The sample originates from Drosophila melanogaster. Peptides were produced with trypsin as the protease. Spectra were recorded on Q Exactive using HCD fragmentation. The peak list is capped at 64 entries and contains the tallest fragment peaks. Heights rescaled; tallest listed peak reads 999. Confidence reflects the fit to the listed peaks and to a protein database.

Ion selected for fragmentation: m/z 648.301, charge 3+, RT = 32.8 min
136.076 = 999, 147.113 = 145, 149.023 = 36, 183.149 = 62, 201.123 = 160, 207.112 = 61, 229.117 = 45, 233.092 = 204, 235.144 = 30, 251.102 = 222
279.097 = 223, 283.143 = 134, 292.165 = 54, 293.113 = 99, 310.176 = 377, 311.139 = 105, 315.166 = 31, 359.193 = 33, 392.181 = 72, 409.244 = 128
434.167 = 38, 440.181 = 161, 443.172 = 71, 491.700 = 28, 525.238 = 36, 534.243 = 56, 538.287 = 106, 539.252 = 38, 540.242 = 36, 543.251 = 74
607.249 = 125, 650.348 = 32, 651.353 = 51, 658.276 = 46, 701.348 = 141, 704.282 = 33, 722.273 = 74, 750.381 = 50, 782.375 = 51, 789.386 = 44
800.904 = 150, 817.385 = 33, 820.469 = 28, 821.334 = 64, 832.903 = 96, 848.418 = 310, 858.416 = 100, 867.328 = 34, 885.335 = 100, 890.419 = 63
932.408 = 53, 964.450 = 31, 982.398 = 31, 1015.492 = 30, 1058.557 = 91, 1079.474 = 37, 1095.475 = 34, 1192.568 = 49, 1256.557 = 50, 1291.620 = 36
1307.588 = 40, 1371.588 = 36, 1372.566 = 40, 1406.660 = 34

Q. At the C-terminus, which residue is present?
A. Lysine [K].

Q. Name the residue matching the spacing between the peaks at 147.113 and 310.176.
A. The residue matching the gap of 163.063 is tyrosine (Y), residue mass 163.063.

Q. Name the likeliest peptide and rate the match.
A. YDTSM[+15.9949]RDPIFYEVYK (99%)

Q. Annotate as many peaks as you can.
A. immonium Y = 136.076, y1 = 147.113, internal EV-CO = 201.123, internal EV = 229.117, a2 = 251.102, b2 = 279.097, internal FY-CO = 283.143, y2-H2O = 292.165, internal YE = 293.113, y2 = 310.176, internal FY = 311.139, internal YEV = 392.181, y3 = 409.244, b7-H2O 2+ = 434.167, internal FYE = 440.181, b7 2+ = 443.172, b8 2+ = 491.700, y4 = 538.287, internal FYEV = 539.252, y5 = 701.348, y12-CH4SO 2+ = 750.381, y12 2+ = 782.375, y13-CH4SO 2+ = 800.904, y13 2+ = 832.903, y6 = 848.418, y14-CH4SO 2+ = 858.416, b7-H2O = 867.328, b7 = 885.335, y14 2+ = 890.419, b8 = 982.398, y8 = 1058.557, b9 = 1095.475

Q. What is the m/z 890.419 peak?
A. The ion y14 2+ accounts for m/z 890.419: the last 14 residues (DTSMRDPIFYEVYK), charge 2+.

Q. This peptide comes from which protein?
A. Larval serum protein 2 (Lsp2, Q24388), residues 400 to 414.

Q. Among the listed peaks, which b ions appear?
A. b2, b7, b8 and b9.

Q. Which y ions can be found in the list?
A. y1, y2, y3, y4, y5, y6, y8, y12, y13 and y14.